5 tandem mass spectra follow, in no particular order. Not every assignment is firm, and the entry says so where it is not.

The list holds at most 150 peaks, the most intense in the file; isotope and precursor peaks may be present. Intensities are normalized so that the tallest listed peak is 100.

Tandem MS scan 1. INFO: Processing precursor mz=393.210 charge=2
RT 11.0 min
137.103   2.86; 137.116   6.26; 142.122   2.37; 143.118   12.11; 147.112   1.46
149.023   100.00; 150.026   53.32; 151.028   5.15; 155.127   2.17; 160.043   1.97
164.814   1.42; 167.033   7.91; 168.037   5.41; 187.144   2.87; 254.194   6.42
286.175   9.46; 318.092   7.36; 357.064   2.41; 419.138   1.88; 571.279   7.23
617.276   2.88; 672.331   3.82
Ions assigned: y1-H2O = 137.116 | y1 = 155.127 | a2 = 187.144 | y2 = 254.194 | y5 = 571.279 | y6 = 672.331
Proposed peptides:
1. LTSDDVK[+8.0142] (90%)
Molecular formula: C26[13C]6H56N6[15N]2O14
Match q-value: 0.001
Precursor neutral mass: 784.405 Da

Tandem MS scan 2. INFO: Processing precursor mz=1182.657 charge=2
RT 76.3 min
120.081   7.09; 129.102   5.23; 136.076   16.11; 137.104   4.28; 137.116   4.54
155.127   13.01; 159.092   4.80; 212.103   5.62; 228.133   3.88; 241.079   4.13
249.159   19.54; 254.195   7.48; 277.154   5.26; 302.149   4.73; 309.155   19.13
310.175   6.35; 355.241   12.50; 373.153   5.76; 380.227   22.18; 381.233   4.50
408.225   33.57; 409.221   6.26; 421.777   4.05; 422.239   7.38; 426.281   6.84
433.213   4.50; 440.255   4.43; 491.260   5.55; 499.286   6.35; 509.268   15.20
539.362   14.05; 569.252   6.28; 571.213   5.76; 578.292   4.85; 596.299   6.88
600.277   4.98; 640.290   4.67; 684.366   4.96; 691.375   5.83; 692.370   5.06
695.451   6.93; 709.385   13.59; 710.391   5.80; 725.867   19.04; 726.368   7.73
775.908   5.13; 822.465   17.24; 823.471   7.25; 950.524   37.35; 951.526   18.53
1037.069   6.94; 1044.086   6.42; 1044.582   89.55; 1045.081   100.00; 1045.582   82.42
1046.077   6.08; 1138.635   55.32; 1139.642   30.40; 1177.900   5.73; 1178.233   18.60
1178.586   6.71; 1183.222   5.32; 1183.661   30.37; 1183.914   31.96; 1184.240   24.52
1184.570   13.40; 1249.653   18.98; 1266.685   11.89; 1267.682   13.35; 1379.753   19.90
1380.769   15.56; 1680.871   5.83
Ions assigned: immonium Y = 136.076 | y1-H2O = 137.116 | y1 = 155.127 | internal PN = 212.103 | a2 = 249.159 | y2 = 254.195 | b2 = 277.154 | internal PPN = 309.155 | y3 = 355.241 | internal PPNV = 408.225 | internal LPPN = 422.239 | y4 = 426.281 | internal PPNVT = 509.268 | y5 = 539.362 | internal PPNVTS = 596.299 | internal PMSQGV = 600.277 | b6 = 684.366 | y7 = 695.451 | y20++ = 1044.582 | y20++ M+1 = 1045.081 | y20++ M+2 = 1045.582 | y20++ M+3 = 1046.077 | y11 = 1138.635 | y11 M+1 = 1139.642 | y12-NH3 = 1249.653 | y12 = 1266.685 | y12 M+1 = 1267.682
Proposed peptides:
1. YLPPNVTSLIQPMSQGVLATVK[+8.0142] (90%)
Molecular formula: C101[13C]6H178N24[15N]2O31S
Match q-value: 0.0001
Protein: Tigger transposable element-derived protein 2 (TIGD2, Q4W5G0)
Precursor neutral mass: 2363.299 Da

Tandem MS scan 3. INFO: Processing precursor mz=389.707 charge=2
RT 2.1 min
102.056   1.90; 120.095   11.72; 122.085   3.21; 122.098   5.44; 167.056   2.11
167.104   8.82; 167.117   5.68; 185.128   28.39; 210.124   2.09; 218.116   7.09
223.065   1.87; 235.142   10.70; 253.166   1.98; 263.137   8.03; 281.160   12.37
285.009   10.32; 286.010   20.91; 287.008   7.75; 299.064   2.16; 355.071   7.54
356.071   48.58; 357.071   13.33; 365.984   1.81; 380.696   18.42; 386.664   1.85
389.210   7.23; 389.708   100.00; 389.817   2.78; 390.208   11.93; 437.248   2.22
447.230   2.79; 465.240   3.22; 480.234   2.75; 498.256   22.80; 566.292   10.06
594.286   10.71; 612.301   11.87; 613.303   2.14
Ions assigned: immonium E = 102.056 | y1-H2O = 167.117 | y1 = 185.128 | a3 = 253.166 | b3 = 281.160 | precursor++ = 389.708 | precursor++ M+1 = 390.208 | a5 = 437.248 | b5-H2O = 447.230 | b5 = 465.240 | y4 = 498.256 | a6 = 566.292 | b6 = 594.286 | y6 = 612.301 | y6 M+1 = 613.303
Proposed peptides:
1. R[+10.0083]GGSPER[+10.0083] (95%)
Molecular formula: C17[13C]12H51N5[15N]8O11
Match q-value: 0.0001
Protein: Membrane-associated guanylate kinase, WW and PDZ domain-containing protein 1 (MAGI1, Q96QZ7)
Precursor neutral mass: 777.399 Da

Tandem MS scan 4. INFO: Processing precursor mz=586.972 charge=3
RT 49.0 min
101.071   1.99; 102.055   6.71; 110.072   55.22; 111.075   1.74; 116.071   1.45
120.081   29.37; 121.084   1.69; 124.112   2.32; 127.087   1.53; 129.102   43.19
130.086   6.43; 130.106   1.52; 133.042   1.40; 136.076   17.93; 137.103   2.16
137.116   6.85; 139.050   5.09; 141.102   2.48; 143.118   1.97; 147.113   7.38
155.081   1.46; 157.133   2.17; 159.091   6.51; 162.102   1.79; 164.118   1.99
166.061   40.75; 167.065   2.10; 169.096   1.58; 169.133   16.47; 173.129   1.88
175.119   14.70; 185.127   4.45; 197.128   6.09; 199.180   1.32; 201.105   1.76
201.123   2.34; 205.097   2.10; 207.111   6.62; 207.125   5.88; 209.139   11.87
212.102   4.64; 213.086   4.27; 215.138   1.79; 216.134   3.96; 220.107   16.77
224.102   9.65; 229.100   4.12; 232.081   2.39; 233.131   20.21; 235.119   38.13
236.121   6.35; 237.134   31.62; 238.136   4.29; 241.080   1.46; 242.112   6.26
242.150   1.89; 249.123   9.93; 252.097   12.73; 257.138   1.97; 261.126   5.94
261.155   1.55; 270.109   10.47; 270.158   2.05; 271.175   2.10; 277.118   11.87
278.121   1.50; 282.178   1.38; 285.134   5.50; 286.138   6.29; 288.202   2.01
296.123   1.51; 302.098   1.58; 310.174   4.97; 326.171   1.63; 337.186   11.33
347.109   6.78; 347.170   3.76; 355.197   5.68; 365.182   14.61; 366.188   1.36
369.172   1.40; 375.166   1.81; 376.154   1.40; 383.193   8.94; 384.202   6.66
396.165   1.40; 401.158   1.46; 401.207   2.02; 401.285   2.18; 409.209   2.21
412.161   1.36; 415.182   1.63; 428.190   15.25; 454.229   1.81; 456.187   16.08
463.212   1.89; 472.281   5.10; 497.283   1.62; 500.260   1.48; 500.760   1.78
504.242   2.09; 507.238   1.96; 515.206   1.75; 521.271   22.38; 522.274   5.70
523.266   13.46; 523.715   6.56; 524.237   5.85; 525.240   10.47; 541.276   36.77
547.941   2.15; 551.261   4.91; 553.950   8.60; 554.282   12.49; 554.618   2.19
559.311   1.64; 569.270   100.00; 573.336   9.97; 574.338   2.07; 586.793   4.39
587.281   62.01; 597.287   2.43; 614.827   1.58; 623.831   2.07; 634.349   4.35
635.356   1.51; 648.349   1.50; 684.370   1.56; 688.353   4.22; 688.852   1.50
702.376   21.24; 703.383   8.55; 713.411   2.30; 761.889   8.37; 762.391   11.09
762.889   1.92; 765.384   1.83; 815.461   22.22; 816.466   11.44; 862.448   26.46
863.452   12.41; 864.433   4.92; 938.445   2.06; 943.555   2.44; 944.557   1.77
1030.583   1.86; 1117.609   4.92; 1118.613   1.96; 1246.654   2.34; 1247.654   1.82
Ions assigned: immonium E = 102.055 | immonium H = 110.072 | immonium H M+1 = 111.075 | immonium F = 120.081 | immonium F M+1 = 121.084 | y1 = 175.119 | a2 = 209.139 | b2 = 237.134 | b2 M+1 = 238.136 | y2-NH3 = 271.175 | y2 = 288.202 | b3 = 384.202 | y3 = 401.285 | internal LED[+57.0215] = 415.182 | y7++ = 472.281 | y13+++ = 553.950 | y13+++ M+1 = 554.282 | y13+++ M+2 = 554.618 | y9++ = 559.311 | y4 = 573.336 | y4 M+1 = 574.338 | y10-H2O++ = 614.827 | y10++ = 623.831 | y5-H2O = 684.370 | y11++ = 688.353 | y11++ M+1 = 688.852 | y5 = 702.376 | y5 M+1 = 703.383 | y12++ = 761.889 | y12++ M+1 = 762.391 | y12++ M+2 = 762.889 | y6 = 815.461 | y6 M+1 = 816.466 | y7 = 943.555 | y7 M+1 = 944.557 | y8 = 1030.583 | y9 = 1117.609 | y9 M+1 = 1118.613 | y10 = 1246.654 | y10 M+1 = 1247.654
Proposed peptides:
1. VHFEESSKLED[+57.0215]LLR (85%)
Molecular formula: C77H123N21O26
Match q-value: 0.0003
Protein: X-ray repair cross-complementing protein 6 (XRCC6, P12956)
Precursor neutral mass: 1757.894 Da

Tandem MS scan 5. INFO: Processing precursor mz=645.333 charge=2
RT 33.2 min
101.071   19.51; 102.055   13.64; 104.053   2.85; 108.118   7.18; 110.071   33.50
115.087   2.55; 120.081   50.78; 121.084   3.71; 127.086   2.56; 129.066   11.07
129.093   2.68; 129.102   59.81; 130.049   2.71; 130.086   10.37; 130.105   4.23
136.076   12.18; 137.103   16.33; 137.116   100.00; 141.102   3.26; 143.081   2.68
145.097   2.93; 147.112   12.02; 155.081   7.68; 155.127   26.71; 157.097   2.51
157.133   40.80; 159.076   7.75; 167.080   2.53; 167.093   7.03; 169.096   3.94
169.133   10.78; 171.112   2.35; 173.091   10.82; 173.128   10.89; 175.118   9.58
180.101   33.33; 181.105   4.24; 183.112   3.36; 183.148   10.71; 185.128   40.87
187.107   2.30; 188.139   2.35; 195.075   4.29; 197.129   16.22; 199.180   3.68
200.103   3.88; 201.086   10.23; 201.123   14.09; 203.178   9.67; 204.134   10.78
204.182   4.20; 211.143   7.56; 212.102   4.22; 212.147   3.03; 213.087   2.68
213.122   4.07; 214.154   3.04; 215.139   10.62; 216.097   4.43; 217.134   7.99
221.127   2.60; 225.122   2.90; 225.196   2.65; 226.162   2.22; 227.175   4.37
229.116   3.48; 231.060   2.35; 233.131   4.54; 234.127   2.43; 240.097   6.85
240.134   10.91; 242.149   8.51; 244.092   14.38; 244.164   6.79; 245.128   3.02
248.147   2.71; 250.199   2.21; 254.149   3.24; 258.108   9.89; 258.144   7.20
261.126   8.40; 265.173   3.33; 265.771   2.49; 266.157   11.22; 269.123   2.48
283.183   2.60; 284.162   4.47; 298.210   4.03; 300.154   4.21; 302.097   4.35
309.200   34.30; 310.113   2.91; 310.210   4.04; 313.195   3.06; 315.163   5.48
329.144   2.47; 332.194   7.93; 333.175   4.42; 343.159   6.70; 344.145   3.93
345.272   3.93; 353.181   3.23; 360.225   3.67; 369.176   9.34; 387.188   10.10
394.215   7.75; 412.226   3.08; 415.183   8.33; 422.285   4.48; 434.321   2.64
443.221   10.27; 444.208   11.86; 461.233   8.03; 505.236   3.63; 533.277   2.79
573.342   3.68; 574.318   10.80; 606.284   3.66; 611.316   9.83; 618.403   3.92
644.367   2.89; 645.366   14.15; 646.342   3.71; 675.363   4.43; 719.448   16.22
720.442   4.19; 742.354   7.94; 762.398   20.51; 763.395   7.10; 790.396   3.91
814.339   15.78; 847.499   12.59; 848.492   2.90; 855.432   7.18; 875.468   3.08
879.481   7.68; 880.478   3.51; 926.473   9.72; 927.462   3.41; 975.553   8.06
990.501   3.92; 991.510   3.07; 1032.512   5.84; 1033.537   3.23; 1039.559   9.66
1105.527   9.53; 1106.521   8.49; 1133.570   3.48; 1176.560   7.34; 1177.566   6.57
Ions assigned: immonium Q = 101.071 | y1-H2O = 129.102 | y1-NH3 = 130.086 | y1-H2O M+1 = 130.105 | y1 = 147.112 | a2 = 157.133 | b2 = 185.128 | b3 = 300.154 | y2-H2O = 315.163 | y2 = 333.175 | a4 = 387.188 | b4 = 415.183 | y3-H2O = 443.221 | y3-NH3 = 444.208 | y3 = 461.233 | y4 = 574.318 | y5 = 675.363 | y6 = 762.398 | y6 M+1 = 763.395 | y7 = 875.468 | y8 = 990.501 | y8 M+1 = 991.510 | y9 = 1105.527 | y9 M+1 = 1106.521 | y10 = 1176.560 | y10 M+1 = 1177.566
Proposed peptides:
1. LADDLSTLQE[+57.0215]K (75%)
Precursor neutral mass: 1288.651 Da

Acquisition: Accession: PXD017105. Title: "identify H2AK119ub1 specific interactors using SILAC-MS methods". The analysed material came from Homo sapiens. Recorded for this sample: strain: HEK293T; material: nuclear extract pull-down; extract: mononucleosome pull-down, in-gel digest; bait: H2AK119ub1 mononucleosome and unmodified H2A mononucleosome mixed. Digestion of the proteins employed trypsin. Acquired on Q Exactive with HCD.